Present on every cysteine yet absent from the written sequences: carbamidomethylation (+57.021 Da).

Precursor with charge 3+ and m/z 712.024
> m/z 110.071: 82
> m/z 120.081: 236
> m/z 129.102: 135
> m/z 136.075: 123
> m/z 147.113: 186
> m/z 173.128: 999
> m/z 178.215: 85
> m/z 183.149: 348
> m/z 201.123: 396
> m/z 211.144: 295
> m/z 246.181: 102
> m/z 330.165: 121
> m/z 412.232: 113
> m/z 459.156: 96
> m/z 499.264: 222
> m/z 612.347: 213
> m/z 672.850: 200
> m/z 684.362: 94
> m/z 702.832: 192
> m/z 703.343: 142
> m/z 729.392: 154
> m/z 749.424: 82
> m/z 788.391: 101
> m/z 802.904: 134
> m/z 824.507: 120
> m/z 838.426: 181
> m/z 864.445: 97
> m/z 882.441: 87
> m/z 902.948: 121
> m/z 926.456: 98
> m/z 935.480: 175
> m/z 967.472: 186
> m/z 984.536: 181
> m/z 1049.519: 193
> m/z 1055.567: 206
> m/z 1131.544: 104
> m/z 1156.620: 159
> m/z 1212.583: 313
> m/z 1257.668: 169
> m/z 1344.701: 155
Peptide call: SLEEAM[Oxidation]LSTTACIVLSHQK
Assignment confidence: secure, 99%
Next best: nothing close
Mods: oxidation on M6
Molecular formula: C89H152N24O32S2
Explained intensity: 62%
Bonds covered: 15 of 18
Measured neutral mass: 2133.050 Da
Identified fragments: Imm-H (110.071), y_1-H2O (129.102), y_1 (147.113), a_2 (173.128), b_2 (201.123), b_3 (330.165), y_3 (412.232), y_4 (499.264), y_5 (612.347), y_12++ (672.850), y_13++ (729.392), y_14++ (802.904), y_7 (824.507), y_15++ (838.426), y_16++ (902.948), y_17-CH4SO++ (935.480), y_17++ (967.472), y_8 (984.536), y_9 (1055.567), y_10 (1156.620), y_11 (1257.668), y_12 (1344.701)

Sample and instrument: Conditions of this sample: run type: standard; material: synthetic tryptic peptide pool. Instrument = Orbitrap Fusion ETD; fragmentation = HCD. Source: synthetic peptides.